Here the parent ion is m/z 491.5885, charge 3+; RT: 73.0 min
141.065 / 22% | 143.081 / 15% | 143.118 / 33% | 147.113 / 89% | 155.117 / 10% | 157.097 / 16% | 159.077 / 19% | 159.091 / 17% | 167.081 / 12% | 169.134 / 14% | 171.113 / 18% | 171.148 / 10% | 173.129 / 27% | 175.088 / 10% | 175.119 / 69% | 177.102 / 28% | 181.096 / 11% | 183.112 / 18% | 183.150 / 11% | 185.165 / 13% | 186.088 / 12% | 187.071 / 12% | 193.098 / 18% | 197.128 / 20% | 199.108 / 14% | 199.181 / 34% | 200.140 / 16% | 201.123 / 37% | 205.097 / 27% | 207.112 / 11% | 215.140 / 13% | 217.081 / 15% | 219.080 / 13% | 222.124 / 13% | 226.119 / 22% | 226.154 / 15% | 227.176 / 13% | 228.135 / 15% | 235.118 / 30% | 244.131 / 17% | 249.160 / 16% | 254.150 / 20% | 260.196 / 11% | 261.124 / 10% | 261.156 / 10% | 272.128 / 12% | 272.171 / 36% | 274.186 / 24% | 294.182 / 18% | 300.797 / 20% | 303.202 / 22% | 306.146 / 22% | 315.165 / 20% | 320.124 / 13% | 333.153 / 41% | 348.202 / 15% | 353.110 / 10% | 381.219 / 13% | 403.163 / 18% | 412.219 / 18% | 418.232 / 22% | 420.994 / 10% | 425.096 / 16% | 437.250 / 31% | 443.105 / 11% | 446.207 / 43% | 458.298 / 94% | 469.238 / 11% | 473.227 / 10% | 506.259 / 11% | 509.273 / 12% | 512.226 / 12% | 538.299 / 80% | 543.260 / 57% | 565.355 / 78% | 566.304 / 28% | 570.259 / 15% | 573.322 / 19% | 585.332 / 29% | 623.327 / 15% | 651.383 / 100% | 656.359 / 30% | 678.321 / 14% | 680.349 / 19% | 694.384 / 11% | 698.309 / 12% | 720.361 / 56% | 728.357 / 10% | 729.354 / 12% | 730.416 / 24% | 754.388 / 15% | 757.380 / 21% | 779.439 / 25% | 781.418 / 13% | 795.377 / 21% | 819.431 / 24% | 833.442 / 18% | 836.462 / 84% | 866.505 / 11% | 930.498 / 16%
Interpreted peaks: 147.113 -> y1, 183.112 -> b2-NH3, 200.140 -> b2, 260.196 -> y2, 272.128 -> b5++, 315.165 -> b3, 446.207 -> b4, 458.298 -> y4, 543.260 -> b5, 570.259 -> int. PPLM(ox)D, 573.322 -> y5, 656.359 -> y6-CH4SO, 720.361 -> y6, 833.442 -> y7, 930.498 -> y8
Likeliest peptide: AKDMPPLM(ox)DPTLK
Chance of being right: 99%
Mods: oxidation on M8 | Calculated mass: 1471.7415 Da | Precursor error: +1.5 ppm | Intensity explained: 22% | Bonds covered: 10 of 12 | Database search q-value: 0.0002 | Protein: glutathione transferase (Gstt3, A0A8I6GKZ0) | Position in protein: 274-286 | Neutral mass: 1471.744 Da
Apparently also in the isolation window: FGQLTYVR/2 at m/z 492.27, with 175.119 -> y1, 205.097 -> b2, 274.186 -> y2, 333.153 -> b3, 437.250 -> y3, 538.299 -> y4, 651.383 -> y5, 779.439 -> y6, 836.462 -> y7

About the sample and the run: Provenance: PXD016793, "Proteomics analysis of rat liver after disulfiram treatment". The sample is from Rattus norvegicus. Sample details: strain: Sprague-Dawley; material: liver; treatment: disulfiram; dose: 100 mg/kg body weight; medium: standard diet; time: 12 weeks. The protease used was trypsin. Instrument: Q Exactive; fragmentation: HCD.